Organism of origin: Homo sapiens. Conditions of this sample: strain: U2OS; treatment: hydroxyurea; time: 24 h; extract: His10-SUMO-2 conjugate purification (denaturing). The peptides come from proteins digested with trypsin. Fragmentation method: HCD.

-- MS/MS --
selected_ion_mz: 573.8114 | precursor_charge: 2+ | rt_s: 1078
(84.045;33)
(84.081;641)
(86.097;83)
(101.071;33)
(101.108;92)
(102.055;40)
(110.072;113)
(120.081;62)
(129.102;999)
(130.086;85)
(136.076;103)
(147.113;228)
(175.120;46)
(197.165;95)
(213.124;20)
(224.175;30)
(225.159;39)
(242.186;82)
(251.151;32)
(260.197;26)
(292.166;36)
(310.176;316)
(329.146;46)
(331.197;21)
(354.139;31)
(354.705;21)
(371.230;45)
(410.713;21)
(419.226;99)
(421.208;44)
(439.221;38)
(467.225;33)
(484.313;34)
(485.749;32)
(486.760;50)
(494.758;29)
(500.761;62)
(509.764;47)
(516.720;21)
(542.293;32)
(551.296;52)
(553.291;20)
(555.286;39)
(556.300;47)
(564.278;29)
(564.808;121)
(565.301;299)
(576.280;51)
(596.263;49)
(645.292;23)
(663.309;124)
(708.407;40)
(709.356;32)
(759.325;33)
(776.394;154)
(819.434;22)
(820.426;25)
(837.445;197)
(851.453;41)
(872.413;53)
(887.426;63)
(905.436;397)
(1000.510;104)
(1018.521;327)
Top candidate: KLELSHEYK (99%)
PTMs: none | Formula: C52H83N13O16 | Calculated mass: 1145.6081 Da | Species: Homo sapiens | Stretches of unproven order: none
Assigned peaks: y1-18 = 129.102, imm. K-17 = 84.081, y7 = 905.436, y8 = 1018.521, y2 = 310.176, precursor-17^2 = 565.301, y1 = 147.113, b7 = 837.445, y6 = 776.394, y5 = 663.309, precursor-18^2 = 564.808, imm. H = 110.072, b8 = 1000.510, imm. Y = 136.076, b7^2 = 419.226, a1 = 101.108, y1-17 = 130.086, imm. L/I = 86.097, b2 = 242.186, y7-18 = 887.426, b8^2 = 500.761, y4 = 576.280, y8^2 = 509.764, b3 = 371.230, y3-18 = 421.208, b6 = 708.407, imm. E = 102.055, b2-17 = 225.159, y3 = 439.221, y2-18 = 292.166, b4 = 484.313, internal-ELSH = 467.225, imm. E-18 = 84.045, internal-SHE = 354.139, b2-18 = 224.175, b7-17 = 820.426, b7-18 = 819.434, b6^2 = 354.705, b7-17^2 = 410.713